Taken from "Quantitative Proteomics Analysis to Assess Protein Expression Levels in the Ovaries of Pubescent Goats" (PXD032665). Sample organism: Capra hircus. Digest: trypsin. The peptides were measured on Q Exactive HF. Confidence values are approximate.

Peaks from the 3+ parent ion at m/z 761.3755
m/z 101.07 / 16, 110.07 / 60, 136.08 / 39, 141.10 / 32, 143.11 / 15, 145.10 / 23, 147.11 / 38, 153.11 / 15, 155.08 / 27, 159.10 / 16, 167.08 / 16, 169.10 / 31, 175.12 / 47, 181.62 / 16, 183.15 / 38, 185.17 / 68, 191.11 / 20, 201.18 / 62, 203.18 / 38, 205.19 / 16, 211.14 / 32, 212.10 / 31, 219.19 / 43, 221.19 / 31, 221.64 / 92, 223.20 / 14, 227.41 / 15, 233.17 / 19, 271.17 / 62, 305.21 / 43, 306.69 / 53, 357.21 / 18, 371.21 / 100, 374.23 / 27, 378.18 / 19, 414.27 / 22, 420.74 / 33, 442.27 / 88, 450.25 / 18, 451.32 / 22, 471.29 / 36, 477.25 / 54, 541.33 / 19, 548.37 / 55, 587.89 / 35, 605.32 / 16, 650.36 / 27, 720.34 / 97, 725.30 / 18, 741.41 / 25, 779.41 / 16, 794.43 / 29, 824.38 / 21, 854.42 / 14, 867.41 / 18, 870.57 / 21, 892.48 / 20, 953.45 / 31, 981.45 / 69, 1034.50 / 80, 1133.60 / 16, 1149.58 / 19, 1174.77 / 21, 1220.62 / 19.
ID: [iTRAQ8plex]-D[Carbamidomethyl]QDFNPAVPLVENFC[Carbamidomethyl]R
Estimated probability: 90%
Alternatives: n/a
Modified residues: an iTRAQ 8-plex tag on the N-terminus, carbamidomethylation on D1 and carbamidomethylation on C15 | Monoisotopic mass: 2281.1104 Da | Share of listed intensity explained: 21% | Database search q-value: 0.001 | Protein's organism: Capra hircus | Order taken from the database: P6-A7, P9-L10, E12-C15
Interpreted peaks:
- b3, 720.34
- y8, 1034.50
- b5, 981.45
- b1, 477.25
- y1, 175.12
- y6, 824.38
- b4, 867.41
- y5, 725.30
- y9, 1133.60
- Imm-Q, 101.07
- b2, 605.32